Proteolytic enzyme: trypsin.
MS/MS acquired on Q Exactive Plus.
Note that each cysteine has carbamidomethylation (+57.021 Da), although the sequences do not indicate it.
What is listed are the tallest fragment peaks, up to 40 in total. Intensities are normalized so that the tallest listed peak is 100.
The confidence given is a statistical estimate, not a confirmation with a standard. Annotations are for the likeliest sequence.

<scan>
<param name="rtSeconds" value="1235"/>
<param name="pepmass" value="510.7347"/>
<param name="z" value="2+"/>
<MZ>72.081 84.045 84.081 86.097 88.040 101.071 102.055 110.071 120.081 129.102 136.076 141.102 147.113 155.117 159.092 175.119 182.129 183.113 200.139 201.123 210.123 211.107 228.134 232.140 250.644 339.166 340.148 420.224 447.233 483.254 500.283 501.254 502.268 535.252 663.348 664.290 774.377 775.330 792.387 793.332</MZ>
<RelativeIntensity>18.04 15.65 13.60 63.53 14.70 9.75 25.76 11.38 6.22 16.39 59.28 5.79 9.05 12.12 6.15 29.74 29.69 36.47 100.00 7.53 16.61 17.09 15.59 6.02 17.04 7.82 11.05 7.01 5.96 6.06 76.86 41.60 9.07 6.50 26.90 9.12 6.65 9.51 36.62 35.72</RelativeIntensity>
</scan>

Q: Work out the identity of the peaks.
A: {"y1": 147.113, "y3": 420.224, "y4": 535.252, "y5": 664.290, "y6": 793.332, "b2": 228.134, "y1-H2O": 129.102, "y6-H2O": 775.330, "b2-H2O": 210.123, "b2-NH3": 211.107, "b3-H2O": 339.166, "b3-NH3": 340.148, "a2": 200.139, "E-H2O immonium": 84.045, "K-NH3 immonium": 84.081, "L/I immonium": 86.097, "D immonium": 88.040, "E immonium": 102.055, "W immonium": 159.092}

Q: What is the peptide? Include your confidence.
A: NIEEDSWK, 99%

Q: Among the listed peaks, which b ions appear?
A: b2.

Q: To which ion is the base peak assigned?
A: m/z 200.139 is identified as a2, representing the first 2 residues (NI), charge 1+, minus CO.

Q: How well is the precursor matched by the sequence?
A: Since the calculated m/z is 510.7353, the error works out to -1.1 ppm.